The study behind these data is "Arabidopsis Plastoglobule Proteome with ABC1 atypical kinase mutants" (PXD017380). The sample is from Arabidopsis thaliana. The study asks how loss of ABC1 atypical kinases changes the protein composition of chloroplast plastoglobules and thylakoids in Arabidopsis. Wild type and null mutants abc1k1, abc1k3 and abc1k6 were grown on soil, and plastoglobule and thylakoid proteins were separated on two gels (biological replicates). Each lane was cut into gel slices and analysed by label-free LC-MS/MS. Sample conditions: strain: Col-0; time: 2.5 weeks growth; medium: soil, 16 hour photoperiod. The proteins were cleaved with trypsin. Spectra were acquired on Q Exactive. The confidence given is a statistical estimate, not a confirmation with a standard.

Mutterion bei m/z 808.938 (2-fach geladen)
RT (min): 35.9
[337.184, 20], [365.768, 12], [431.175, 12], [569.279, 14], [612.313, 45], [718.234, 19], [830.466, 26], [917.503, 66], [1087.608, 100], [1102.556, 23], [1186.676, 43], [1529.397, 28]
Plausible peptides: {"EGLMVGISSGAAAAAAIK": "about even"}
Neutral mass: 1615.861 Da
Peak assignments: 830.466 (y10); 917.503 (y11); 1087.608 (y13); 1186.676 (y14); 569.279 (b6-H2O)